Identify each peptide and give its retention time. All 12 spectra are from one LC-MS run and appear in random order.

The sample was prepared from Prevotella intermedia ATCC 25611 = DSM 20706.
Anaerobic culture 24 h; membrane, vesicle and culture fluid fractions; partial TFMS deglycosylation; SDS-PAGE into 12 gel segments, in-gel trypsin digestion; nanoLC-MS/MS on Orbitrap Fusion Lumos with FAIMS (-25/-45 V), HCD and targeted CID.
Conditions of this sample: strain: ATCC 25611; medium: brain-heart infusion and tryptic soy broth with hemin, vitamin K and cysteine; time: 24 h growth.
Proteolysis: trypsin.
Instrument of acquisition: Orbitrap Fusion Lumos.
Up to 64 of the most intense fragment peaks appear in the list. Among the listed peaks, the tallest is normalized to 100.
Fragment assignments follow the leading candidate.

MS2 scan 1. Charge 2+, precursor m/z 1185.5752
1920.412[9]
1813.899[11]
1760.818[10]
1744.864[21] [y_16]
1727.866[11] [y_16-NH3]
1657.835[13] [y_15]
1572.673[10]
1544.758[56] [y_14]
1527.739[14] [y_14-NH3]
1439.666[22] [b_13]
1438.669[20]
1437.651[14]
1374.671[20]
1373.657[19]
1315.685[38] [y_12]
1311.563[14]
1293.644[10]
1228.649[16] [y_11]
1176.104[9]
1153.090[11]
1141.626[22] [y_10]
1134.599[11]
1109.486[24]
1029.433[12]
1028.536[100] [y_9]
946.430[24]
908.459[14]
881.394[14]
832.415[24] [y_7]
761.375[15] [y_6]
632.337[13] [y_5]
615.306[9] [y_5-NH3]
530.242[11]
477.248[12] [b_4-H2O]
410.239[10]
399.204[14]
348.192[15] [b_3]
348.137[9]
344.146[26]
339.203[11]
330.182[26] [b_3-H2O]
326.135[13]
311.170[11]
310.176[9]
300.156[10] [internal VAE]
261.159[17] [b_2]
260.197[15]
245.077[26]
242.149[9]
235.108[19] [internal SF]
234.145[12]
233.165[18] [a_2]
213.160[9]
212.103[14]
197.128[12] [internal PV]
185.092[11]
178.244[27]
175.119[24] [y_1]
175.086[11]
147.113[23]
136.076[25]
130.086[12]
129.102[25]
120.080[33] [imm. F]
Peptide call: FISFMSINDSSLPVAEQELSR (90%)
Recorded at 53.7 min

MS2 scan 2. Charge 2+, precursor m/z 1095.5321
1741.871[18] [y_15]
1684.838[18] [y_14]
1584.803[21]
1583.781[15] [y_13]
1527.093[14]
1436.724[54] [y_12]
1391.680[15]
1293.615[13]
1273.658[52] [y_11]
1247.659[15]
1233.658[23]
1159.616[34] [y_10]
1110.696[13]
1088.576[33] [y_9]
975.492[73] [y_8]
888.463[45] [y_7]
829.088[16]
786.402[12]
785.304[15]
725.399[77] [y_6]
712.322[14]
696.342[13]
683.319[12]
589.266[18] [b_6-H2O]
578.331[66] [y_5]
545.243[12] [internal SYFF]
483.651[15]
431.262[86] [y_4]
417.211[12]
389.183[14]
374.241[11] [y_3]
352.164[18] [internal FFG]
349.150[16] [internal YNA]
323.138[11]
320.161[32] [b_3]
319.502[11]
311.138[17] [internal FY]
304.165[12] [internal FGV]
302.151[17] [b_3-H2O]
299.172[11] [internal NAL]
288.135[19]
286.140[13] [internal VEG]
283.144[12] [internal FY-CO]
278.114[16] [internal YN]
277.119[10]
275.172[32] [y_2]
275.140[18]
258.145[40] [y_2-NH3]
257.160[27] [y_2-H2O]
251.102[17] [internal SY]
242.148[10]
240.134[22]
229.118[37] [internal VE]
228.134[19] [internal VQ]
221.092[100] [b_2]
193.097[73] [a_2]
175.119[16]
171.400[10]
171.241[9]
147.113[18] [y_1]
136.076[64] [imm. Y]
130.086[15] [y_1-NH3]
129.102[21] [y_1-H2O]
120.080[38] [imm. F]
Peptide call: GYVEGTFYNALSYFFGVQK (99%)
Recorded at 63.5 min

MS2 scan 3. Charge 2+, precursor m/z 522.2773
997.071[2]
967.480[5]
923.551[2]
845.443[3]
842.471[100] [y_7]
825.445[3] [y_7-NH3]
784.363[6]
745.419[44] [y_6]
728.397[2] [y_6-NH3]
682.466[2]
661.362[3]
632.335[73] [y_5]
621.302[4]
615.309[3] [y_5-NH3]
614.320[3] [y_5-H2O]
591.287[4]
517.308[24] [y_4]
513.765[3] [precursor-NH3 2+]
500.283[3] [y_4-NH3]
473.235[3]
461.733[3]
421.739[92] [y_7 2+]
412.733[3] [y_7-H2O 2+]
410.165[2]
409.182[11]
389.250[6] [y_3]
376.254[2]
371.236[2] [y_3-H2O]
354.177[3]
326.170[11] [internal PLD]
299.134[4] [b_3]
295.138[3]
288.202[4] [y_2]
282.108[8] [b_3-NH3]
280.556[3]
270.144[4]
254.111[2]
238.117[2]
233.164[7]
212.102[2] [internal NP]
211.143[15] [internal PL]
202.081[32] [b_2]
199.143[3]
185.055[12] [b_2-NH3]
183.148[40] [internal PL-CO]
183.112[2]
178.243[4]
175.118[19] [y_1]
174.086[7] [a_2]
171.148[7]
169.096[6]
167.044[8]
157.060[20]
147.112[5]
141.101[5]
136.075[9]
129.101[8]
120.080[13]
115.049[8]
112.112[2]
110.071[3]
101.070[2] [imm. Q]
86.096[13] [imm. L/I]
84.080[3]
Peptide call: SNPLDQTLR (99%)
Recorded at 30.2 min

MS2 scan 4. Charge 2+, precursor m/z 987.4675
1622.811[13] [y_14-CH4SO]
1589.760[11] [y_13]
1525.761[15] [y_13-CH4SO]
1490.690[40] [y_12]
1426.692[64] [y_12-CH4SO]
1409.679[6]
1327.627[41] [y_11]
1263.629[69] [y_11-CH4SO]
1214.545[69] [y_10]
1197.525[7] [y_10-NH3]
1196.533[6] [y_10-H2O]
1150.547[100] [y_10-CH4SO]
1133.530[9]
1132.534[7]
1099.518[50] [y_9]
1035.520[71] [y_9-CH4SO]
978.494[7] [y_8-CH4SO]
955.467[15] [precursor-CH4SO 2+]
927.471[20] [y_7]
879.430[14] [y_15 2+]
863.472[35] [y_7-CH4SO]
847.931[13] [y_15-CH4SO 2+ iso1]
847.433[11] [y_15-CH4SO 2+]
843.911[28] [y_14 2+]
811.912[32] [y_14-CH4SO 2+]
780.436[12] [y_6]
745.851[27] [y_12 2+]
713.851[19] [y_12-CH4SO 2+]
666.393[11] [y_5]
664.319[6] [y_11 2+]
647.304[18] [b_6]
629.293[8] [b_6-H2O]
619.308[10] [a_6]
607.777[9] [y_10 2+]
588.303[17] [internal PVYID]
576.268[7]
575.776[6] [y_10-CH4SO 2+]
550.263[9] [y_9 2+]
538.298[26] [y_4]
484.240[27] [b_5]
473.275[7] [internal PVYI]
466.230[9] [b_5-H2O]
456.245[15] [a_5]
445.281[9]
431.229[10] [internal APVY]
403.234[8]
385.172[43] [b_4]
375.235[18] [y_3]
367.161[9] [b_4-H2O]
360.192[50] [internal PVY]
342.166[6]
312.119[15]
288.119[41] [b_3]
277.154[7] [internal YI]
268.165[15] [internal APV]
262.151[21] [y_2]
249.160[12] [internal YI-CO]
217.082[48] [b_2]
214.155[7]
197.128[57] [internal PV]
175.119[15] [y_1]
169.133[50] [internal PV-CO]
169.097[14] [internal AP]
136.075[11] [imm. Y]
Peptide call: TDAPVYIDGDM(+15.99)NKYLSR (99%)
Recorded at 33.8 min

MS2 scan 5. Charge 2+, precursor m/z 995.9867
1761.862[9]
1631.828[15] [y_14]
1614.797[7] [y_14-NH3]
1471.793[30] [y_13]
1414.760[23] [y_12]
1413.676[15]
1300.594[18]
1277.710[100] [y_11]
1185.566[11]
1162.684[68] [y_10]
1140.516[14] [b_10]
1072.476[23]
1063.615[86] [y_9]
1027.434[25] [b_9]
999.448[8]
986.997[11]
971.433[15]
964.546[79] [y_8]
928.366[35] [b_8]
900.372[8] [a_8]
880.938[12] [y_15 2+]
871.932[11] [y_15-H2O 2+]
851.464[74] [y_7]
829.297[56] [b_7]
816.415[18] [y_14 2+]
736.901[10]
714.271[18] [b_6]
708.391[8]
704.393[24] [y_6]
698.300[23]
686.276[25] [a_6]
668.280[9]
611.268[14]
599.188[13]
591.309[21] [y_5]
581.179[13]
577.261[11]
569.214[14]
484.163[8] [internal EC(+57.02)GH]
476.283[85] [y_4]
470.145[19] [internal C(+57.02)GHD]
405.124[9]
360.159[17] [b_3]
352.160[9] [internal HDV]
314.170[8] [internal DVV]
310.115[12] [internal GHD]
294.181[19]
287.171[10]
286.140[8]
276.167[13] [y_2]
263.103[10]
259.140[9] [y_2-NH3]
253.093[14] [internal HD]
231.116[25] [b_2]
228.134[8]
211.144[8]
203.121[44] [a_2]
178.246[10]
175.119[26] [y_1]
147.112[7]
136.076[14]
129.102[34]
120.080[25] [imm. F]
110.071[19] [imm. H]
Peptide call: MVEC(+57.02)GHDVVIFLDSITR (99%)
Another precursor seems to contribute: FDGTGVIDITSSVSSDDFK [z=2] - y_1 147.112, b_2 263.103, y_2 294.181, b_6 577.261, y_5 611.268, y_6 698.300, y_9 971.433, y_10 1072.476, y_11 1185.566, y_12 1300.594, y_13 1413.676
Recorded at 49.0 min

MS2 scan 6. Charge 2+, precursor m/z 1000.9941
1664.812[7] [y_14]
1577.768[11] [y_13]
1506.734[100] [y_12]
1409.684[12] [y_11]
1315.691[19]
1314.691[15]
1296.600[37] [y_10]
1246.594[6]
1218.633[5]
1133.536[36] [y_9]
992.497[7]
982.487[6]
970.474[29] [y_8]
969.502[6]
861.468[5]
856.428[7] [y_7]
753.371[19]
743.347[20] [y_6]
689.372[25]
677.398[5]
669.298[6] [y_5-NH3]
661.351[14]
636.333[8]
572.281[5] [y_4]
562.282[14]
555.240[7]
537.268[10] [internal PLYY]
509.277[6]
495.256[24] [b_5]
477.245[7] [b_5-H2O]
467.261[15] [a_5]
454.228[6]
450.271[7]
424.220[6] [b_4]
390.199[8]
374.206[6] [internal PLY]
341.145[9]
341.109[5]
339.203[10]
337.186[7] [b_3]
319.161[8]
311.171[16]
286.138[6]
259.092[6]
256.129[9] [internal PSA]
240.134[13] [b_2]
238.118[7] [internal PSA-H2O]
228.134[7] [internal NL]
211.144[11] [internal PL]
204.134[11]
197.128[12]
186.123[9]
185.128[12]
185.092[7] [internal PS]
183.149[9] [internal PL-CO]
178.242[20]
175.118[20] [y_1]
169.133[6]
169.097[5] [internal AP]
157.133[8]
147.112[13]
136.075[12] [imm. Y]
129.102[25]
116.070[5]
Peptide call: (-17.03)-QKPSAPLYYNLGNAYYR (99%)
Recorded at 42.7 min

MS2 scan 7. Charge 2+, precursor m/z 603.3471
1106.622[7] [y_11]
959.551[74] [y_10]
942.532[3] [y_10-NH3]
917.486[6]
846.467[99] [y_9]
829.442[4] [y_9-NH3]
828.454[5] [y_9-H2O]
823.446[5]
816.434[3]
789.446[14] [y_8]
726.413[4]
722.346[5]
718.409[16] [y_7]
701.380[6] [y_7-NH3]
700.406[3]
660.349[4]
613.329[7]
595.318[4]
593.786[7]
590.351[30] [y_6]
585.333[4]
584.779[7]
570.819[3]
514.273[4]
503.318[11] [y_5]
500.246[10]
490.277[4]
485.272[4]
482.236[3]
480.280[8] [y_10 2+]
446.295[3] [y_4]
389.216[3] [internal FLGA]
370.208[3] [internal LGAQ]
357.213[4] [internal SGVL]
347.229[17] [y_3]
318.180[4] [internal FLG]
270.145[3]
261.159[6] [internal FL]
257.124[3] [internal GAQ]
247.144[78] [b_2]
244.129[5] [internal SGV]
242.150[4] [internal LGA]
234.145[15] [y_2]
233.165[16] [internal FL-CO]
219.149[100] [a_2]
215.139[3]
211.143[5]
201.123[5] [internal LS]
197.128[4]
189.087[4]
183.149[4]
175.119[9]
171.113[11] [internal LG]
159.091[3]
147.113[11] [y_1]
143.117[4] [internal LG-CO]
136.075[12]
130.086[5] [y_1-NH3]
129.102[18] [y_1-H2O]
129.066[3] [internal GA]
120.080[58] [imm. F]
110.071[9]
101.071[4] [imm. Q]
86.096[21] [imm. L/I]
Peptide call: VFLGAQSGVLSK (99%)
Recorded at 35.6 min

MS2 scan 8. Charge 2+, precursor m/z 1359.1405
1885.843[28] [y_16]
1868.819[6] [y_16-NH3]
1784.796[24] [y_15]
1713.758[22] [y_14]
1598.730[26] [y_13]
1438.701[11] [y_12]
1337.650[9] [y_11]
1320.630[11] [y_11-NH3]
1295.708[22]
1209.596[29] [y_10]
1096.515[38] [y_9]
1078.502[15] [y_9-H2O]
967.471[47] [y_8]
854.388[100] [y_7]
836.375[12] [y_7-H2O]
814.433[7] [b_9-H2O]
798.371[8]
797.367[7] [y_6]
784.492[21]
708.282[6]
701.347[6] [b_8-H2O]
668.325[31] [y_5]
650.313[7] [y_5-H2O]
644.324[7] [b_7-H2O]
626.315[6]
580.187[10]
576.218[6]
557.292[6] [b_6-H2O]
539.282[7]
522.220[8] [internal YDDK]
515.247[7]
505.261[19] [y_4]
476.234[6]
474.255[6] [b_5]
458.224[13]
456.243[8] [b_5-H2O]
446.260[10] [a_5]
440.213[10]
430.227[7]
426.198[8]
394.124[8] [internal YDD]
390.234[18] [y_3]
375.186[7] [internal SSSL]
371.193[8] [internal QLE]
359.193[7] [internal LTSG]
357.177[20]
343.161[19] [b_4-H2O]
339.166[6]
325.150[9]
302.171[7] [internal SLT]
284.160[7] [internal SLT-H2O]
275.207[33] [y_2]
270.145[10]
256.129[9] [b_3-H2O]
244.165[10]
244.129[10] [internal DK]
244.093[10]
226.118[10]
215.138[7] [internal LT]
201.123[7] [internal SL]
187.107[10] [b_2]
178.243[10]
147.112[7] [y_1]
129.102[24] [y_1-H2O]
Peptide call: VSSSLTSGLTADC(+57.02)TQLEIGEYDDKK (99%)
Recorded at 40.7 min

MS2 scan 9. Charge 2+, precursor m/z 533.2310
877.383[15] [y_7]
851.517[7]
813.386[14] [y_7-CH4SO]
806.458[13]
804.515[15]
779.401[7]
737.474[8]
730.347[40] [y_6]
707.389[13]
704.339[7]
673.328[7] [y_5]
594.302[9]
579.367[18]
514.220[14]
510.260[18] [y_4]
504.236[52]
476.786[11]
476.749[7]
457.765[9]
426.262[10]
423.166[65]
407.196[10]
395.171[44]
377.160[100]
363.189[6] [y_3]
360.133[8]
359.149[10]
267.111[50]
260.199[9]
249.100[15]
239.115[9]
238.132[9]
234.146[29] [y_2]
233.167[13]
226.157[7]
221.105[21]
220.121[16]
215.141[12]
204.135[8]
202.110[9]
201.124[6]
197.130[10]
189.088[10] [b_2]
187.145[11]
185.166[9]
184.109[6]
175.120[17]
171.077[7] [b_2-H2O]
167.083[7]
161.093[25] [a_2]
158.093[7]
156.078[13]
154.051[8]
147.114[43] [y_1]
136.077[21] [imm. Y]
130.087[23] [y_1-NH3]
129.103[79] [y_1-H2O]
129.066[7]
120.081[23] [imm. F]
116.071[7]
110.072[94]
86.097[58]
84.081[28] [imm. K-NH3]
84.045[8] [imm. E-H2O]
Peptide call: TSM(+15.99)GYFESK (99%)
Another precursor seems to contribute: LTNHQIVLK [z=2] - b_2 215.141, y_2 260.199, b_5 594.302, b_6 707.389, y_6 737.474, b_7 806.458, y_7 851.517
Recorded at 23.9 min

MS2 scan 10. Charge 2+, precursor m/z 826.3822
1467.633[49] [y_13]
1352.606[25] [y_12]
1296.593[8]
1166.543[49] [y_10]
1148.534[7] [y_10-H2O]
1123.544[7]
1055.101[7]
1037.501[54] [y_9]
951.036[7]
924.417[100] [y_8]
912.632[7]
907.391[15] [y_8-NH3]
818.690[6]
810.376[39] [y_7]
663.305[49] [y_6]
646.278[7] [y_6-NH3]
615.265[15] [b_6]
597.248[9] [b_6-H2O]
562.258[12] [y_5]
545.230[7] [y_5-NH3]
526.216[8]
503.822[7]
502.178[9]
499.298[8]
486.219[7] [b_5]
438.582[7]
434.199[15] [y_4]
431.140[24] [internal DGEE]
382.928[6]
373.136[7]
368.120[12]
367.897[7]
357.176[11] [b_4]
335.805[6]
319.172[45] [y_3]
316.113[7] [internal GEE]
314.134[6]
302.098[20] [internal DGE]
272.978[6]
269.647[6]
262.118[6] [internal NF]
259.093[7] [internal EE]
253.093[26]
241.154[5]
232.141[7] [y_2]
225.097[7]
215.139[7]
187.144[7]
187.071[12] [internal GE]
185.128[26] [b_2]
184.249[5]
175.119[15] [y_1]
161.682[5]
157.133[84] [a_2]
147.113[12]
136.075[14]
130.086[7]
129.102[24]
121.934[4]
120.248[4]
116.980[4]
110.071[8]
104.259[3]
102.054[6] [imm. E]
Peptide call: AIDGEEINFTQDSGR (99%)
Recorded at 35.9 min

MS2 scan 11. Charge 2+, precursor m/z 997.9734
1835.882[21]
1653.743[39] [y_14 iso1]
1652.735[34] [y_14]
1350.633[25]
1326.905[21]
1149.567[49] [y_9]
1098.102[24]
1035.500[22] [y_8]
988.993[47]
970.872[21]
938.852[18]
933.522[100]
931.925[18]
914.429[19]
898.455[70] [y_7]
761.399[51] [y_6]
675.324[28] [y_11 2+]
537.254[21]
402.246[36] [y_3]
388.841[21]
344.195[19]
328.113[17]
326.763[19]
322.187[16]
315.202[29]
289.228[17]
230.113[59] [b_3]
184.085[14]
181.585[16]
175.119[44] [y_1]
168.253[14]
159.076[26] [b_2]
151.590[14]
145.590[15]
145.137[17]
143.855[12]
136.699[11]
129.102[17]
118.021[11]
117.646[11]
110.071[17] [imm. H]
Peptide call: TGAISTDAENHHLMDNLR (99%)
Recorded at 29.2 min

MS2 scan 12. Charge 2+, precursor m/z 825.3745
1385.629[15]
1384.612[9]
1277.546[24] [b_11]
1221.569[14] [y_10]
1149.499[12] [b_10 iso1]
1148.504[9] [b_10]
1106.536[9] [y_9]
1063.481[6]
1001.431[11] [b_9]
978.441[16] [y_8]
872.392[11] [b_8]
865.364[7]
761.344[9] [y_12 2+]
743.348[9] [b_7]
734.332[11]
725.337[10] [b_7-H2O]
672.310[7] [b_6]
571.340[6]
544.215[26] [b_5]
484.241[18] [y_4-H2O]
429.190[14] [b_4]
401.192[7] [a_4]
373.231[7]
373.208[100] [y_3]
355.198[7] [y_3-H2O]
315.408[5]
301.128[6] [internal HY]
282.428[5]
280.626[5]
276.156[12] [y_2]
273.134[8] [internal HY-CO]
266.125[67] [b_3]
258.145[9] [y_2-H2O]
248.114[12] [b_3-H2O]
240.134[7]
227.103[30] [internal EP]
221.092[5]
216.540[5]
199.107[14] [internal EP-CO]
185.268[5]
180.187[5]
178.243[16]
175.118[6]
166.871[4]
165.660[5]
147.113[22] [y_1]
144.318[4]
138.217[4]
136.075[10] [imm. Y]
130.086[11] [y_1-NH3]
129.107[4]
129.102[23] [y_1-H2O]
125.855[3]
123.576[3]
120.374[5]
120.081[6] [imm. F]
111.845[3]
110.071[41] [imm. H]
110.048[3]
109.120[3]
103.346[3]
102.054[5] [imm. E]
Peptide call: AGHYDKAEEFEPEK (99%)
Recorded at 22.9 min